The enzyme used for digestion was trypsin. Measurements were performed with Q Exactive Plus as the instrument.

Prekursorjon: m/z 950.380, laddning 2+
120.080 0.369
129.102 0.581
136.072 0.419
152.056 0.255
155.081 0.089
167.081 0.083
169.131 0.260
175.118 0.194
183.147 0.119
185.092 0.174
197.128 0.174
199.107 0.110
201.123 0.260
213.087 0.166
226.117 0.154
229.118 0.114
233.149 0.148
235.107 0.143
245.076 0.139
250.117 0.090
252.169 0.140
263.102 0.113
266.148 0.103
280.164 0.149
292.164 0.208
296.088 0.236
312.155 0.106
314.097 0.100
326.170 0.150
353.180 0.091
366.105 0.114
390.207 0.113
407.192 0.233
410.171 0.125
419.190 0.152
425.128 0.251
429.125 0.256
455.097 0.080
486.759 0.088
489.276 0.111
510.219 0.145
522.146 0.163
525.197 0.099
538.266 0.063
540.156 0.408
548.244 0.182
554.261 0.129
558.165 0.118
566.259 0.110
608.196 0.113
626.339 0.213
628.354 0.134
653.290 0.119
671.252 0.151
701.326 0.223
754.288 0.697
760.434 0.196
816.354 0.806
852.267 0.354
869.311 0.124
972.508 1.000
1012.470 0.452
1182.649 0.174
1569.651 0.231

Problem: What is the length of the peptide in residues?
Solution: 15 amino acid residues.

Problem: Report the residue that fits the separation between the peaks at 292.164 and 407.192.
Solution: It works out to 115.028, which fits aspartate (D) (residue mass 115.027).

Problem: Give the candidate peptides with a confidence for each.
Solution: {"YKDFFDPVES(ph)DEDIT": "confident"}

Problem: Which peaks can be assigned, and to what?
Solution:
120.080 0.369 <F immonium>
129.102 0.581 <?>
136.072 0.419 <?>
152.056 0.255 <?>
155.081 0.089 <?>
167.081 0.083 <?>
169.131 0.260 <?>
175.118 0.194 <?>
183.147 0.119 <?>
185.092 0.174 <?>
197.128 0.174 <?>
199.107 0.110 <?>
201.123 0.260 <?>
213.087 0.166 <?>
226.117 0.154 <?>
229.118 0.114 <?>
233.149 0.148 <y2+>
235.107 0.143 <?>
245.076 0.139 <?>
250.117 0.090 <?>
252.169 0.140 <?>
263.102 0.113 <?>
266.148 0.103 <?>
280.164 0.149 <?>
292.164 0.208 <b2+>
296.088 0.236 <?>
312.155 0.106 <DPV internal>
314.097 0.100 <?>
326.170 0.150 <PVE internal>
353.180 0.091 <?>
366.105 0.114 <?>
390.207 0.113 <?>
407.192 0.233 <b3+>
410.171 0.125 <DFF internal>
419.190 0.152 <?>
425.128 0.251 <?>
429.125 0.256 <?>
455.097 0.080 <?>
486.759 0.088 <?>
489.276 0.111 <?>
510.219 0.145 <?>
522.146 0.163 <?>
525.197 0.099 <DFFD internal>
538.266 0.063 <KDFF internal>
540.156 0.408 <?>
548.244 0.182 <?>
554.261 0.129 <b4+>
558.165 0.118 <?>
566.259 0.110 <?>
608.196 0.113 <PVES(ph)D internal>
626.339 0.213 <?>
628.354 0.134 <?>
653.290 0.119 <?>
671.252 0.151 <?>
701.326 0.223 <b5+>
754.288 0.697 <?>
760.434 0.196 <?>
816.354 0.806 <b6+>
852.267 0.354 <?>
869.311 0.124 <?>
972.508 1.000 <?>
1012.470 0.452 <b8+>
1182.649 0.174 <?>
1569.651 0.231 <?>

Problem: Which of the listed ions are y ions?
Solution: y2.

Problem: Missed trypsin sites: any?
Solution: Missed cleavage count: 1; located after K2.

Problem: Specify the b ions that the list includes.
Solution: b2, b3, b4, b5, b6 and b8.

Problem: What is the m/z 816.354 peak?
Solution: m/z 816.354 is identified as b6+, representing the first 6 residues (YKDFFD), charge 1+.